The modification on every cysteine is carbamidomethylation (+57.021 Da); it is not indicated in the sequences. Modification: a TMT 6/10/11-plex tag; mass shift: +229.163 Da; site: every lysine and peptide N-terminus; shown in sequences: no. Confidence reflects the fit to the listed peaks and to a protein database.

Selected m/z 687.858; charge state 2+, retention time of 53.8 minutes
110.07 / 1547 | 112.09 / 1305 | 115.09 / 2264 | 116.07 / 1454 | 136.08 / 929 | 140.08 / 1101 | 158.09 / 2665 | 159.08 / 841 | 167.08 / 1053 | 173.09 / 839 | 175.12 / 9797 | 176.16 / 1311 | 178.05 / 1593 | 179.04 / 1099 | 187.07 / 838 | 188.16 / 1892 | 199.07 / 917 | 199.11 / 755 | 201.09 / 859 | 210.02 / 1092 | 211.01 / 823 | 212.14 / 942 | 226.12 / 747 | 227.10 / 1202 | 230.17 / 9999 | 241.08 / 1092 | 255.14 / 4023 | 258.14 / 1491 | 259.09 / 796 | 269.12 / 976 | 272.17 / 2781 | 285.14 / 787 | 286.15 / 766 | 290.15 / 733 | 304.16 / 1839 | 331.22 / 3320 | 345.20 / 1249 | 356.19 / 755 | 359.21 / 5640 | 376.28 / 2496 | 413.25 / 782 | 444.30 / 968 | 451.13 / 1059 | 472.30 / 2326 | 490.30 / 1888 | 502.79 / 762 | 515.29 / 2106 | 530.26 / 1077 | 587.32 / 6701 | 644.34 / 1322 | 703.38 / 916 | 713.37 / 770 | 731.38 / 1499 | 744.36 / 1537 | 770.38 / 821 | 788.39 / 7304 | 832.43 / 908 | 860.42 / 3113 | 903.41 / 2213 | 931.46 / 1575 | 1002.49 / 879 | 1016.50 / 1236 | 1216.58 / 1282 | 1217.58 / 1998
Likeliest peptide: ELN[Deamidated]GSEAATPR - 99%
PTMs: deamidation on N3 | Formula: C54[13C]4H96N15[15N]O22 | Matched intensity: 64% | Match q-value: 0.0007 | Residues whose order the peaks leave open: none
Assigned peaks: 230.17 [tag ion]; 175.12 [y1]; 788.39 [y8]; 587.32 [b3]; 359.21 [b1]; 255.14 [y2-17]; 331.22 [a1]; 860.42 [b6]; 272.17 [y2]; 158.09 [y1-17]; 472.30 [b2]; 903.41 [y9]; 515.29 [y5]; 931.46 [b7]; 731.38 [b5]; 644.34 [b4]; 112.09 [imm. R-17]; 1016.50 [y10]; 444.30 [a2]; 703.38 [a5]; 832.43 [a6]; 1002.49 [b8]; 201.09 [internal-EA]; 173.09 [internal-AT]; 770.38 [y8-18]; 713.37 [b5-18]; 199.11 [internal-TP]; 356.19 [y3-17]

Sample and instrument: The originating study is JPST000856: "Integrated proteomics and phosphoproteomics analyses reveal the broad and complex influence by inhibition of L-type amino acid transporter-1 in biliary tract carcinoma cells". The sample material stems from Homo sapiens. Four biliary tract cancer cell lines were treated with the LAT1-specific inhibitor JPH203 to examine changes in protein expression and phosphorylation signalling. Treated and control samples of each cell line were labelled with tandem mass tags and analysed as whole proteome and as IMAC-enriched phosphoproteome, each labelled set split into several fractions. Proteins were subjected to digestion with trypsin. Instrument = Q Exactive.